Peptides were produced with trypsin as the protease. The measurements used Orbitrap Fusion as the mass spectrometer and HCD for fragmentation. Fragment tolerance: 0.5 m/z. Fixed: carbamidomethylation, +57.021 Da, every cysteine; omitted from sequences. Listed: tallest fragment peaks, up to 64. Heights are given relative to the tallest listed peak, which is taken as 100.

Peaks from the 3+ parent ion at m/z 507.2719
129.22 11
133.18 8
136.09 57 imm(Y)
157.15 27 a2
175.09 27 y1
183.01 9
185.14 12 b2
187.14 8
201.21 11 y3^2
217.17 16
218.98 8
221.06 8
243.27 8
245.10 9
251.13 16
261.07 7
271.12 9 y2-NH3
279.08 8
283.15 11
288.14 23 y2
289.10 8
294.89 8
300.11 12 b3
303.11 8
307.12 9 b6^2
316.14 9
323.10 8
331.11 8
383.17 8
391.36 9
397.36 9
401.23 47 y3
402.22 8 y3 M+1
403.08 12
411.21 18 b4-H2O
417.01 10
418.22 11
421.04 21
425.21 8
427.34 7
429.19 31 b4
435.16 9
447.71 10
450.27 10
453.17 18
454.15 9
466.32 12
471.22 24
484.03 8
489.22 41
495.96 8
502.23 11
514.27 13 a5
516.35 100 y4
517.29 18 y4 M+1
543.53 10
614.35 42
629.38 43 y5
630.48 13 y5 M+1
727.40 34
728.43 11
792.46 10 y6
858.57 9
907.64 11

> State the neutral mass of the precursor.
Using (m/z − 1.00728) × 3, the mass is 1518.794 Da.

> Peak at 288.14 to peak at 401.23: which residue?
Observed 113.09, residue mass 113.08, matched to leucine or isoleucine (L/I).

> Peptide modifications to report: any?
No, nothing to report.

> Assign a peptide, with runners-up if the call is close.
LADEIADYLDILR
Chance of being right: 0.99
Also possible: none in contention

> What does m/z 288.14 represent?
Assignment for m/z 288.14: y2, i.e. the last 2 residues (LR), charge 1+.

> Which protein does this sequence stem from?
DNA gyrase subunit A (gyrA, A0A1P8QMZ6), residues 483 to 495.